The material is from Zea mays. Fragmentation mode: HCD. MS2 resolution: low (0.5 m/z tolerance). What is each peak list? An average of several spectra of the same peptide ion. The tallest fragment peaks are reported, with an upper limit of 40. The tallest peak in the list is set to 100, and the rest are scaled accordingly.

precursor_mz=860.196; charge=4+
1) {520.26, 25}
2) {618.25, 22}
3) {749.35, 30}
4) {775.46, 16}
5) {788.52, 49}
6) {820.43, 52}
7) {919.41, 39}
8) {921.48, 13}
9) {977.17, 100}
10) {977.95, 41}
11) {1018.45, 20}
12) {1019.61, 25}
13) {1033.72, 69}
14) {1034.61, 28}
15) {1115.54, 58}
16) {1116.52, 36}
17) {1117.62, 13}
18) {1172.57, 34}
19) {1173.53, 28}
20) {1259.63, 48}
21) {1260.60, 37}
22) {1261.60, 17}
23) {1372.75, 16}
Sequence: HYADLASKPFFQGLVDYIISGPVVAMVWEGK, 0.90
Mods: none | Elemental formula: C163H241N37O43S | Intensity explained: 80% | Organism: Zea mays | Stretches of unproven order: H1-L14, V15-Y17, V27-K31
Explained peaks:
| m/z | ion |
|---|---|
| 977.17 | b17++ |
| 1033.72 | b18++ |
| 1115.54 | y10+ |
| 820.43 | y7+ |
| 788.52 | b14++ |
| 1259.63 | y12+ |
| 919.41 | y8+ |
| 1260.60 | y12+ 13C |
| 1116.52 | y10+ 13C |
| 1172.57 | y11+ |
| 749.35 | y6+ |
| 1173.53 | y11+ 13C |
| 618.25 | y5+ |
| 1018.45 | y9+ |
| 775.46 | b21+++ |
| 1372.75 | y13+ |